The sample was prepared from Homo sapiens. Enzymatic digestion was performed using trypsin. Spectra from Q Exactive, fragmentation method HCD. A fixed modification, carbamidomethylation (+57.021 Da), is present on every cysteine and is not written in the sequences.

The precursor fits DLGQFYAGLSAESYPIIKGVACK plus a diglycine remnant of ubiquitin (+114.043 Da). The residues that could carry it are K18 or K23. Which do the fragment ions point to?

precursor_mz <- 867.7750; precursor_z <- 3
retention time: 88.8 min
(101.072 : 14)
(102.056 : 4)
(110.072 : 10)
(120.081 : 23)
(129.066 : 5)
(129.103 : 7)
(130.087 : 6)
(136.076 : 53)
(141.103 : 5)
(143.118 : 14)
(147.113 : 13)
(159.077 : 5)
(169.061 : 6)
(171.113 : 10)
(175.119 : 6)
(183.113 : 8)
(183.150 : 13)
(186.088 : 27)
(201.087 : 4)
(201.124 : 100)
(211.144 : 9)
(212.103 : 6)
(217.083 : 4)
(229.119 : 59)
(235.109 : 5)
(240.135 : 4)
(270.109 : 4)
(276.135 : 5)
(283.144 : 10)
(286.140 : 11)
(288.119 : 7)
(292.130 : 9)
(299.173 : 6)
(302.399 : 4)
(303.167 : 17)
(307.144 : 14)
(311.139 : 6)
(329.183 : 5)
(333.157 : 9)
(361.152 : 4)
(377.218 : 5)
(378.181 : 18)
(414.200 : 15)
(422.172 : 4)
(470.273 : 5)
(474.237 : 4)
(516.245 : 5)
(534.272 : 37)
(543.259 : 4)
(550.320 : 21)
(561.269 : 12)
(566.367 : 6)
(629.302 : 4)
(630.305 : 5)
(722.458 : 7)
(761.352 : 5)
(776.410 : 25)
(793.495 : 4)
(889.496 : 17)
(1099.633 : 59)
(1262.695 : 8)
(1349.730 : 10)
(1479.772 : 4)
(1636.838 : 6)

Modification at K18 explains y2 at 307.144, y3 at 378.181 and y5 at 534.272; modification at K23 does not. The location is K18: DLGQFYAGLSAESYPIIK(+114.04)GVACK.

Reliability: confident
Fragment assignments:
101.072: imm Q
102.056: imm E
120.081: imm F
129.066: internal AG
129.103: y1-H2O
130.087: y1-NH3
136.076: imm Y
143.118: internal LG-CO
147.113: y1
159.077: internal SA
171.113: internal LG
183.150: internal PI-CO
186.088: internal GQ
201.087: internal AE
201.124: a2
211.144: internal PI
217.083: internal ES
229.119: b2
235.109: internal YA
270.109: internal SAE-H2O
276.135: internal QF
283.144: internal FY-CO
286.140: b3
288.119: internal SAE
292.130: internal YAG
299.173: internal LGQ
307.144: y2
311.139: internal FY
329.183: internal AGLS
333.157: internal GQF
361.152: y3-NH3
378.181: y3
414.200: b4
470.273: internal K(+114.04)GVA
534.272: y5
543.259: b5-H2O
550.320: y9^2
561.269: b5
566.367: internal PIIK(+114.04)
722.458: internal PIIK(+114.04)GV
776.410: y6
889.496: y7
1099.633: y9
1262.695: y10
1349.730: y11
1636.838: y14